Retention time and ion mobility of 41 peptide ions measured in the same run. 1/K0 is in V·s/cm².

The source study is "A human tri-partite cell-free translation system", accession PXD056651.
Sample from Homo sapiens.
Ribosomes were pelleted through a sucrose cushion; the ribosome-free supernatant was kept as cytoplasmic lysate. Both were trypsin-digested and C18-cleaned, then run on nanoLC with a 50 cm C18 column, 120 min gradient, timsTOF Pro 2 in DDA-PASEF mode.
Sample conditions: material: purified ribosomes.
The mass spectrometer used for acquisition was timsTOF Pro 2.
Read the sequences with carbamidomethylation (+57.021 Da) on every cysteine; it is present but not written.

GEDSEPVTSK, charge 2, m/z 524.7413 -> 1/K0 0.819, RT 10.6 min
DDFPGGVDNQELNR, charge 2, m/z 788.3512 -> 1/K0 1.013, RT 51.6 min
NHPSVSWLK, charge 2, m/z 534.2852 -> 1/K0 0.875, RT 38.6 min
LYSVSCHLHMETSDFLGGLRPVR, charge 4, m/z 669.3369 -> 1/K0 0.948, RT 76.0 min
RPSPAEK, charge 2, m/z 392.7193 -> 1/K0 0.750, RT 5.2 min
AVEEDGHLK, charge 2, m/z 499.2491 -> 1/K0 0.841, RT 10.8 min
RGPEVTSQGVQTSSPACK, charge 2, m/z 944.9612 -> 1/K0 1.110, RT 22.3 min
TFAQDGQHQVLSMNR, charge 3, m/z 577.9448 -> 1/K0 0.885, RT 41.0 min
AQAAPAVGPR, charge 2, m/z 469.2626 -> 1/K0 0.791, RT 19.8 min
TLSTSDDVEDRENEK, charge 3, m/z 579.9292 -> 1/K0 0.829, RT 18.6 min
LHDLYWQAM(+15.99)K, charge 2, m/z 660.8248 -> 1/K0 0.955, RT 42.6 min
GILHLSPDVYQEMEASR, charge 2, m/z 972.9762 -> 1/K0 1.146, RT 75.4 min
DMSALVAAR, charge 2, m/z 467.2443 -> 1/K0 0.805, RT 51.5 min
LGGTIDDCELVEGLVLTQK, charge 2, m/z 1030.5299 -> 1/K0 1.191, RT 97.1 min
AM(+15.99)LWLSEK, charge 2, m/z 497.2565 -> 1/K0 0.839, RT 53.0 min
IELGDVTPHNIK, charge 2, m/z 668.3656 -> 1/K0 0.992, RT 51.5 min
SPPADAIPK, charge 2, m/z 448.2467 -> 1/K0 0.776, RT 28.5 min
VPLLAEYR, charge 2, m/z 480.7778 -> 1/K0 0.832, RT 58.2 min
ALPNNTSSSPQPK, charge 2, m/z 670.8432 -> 1/K0 0.938, RT 19.2 min
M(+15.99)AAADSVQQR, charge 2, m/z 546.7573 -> 1/K0 0.836, RT 10.2 min
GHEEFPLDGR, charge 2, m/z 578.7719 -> 1/K0 0.888, RT 34.6 min
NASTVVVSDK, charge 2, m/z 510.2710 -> 1/K0 0.814, RT 19.3 min
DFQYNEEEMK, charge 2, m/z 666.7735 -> 1/K0 0.964, RT 41.5 min
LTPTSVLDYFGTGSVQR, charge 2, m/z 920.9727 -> 1/K0 1.131, RT 95.2 min
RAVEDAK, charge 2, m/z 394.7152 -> 1/K0 0.756, RT 3.5 min
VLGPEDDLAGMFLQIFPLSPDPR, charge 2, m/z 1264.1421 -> 1/K0 1.280, RT 105.9 min
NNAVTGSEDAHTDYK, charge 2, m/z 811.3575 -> 1/K0 1.076, RT 15.7 min
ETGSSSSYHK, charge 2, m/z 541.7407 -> 1/K0 0.824, RT 5.5 min
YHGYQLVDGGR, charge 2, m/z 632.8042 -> 1/K0 0.911, RT 30.5 min
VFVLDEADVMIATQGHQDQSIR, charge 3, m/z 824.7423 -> 1/K0 1.061, RT 87.5 min
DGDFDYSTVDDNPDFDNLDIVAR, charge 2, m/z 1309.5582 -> 1/K0 1.286, RT 96.1 min
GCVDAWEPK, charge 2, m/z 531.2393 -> 1/K0 0.834, RT 39.3 min
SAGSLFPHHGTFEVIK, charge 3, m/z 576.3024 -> 1/K0 0.898, RT 57.7 min
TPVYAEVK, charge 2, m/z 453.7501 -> 1/K0 0.821, RT 29.4 min
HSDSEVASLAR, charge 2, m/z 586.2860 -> 1/K0 0.901, RT 21.4 min
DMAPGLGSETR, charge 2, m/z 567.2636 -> 1/K0 0.883, RT 36.7 min
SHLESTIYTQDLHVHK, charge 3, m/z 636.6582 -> 1/K0 0.902, RT 37.4 min
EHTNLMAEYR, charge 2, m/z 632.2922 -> 1/K0 0.916, RT 30.2 min
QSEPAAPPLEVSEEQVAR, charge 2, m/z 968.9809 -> 1/K0 1.118, RT 60.9 min
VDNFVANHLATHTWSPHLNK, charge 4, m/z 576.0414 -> 1/K0 0.856, RT 57.3 min
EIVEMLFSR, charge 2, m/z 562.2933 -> 1/K0 0.865, RT 83.6 min